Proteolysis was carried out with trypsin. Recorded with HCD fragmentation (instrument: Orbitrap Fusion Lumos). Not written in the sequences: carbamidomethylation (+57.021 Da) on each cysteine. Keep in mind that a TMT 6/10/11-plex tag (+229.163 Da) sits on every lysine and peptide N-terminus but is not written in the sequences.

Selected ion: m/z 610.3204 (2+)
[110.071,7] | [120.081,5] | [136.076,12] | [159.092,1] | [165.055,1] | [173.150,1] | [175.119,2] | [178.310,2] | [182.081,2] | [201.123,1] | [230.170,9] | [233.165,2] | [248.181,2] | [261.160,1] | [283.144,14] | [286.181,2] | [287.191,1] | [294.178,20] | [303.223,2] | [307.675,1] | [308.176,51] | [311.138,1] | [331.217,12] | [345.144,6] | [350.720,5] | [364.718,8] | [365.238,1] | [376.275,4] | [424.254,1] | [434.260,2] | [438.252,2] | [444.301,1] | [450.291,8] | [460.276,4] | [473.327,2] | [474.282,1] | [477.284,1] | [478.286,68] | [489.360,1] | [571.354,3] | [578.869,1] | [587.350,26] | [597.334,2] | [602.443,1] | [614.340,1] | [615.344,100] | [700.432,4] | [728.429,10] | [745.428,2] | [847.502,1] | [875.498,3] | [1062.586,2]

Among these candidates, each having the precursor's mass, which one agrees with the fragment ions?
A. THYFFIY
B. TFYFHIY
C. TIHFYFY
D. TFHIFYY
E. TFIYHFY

Selected: D, TFHIFYY. Per candidate, the matched b and y ions number 2 for A, 3 for B, 5 for C, 9 for D and 3 for E.

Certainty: 98%
Labelled peaks: imm H 110.071 | imm F 120.081 | imm Y 136.076 | y(1) 182.081 | intact tag 230.170 | int. IF-CO 233.165 | int. IF 261.160 | int. FY-CO 283.144 | a(1) 303.223 | int. FY 311.138 | b(1) 331.217 | y(2) 345.144 | b(4)++ 364.718 | b(5)++ 438.252 | a(2) 450.291 | b(2)-H2O 460.276 | b(2) 478.286 | a(3) 587.350 | b(3)-H2O 597.334 | b(3) 615.344 | a(4) 700.432 | b(4) 728.429 | a(5) 847.502 | b(5) 875.498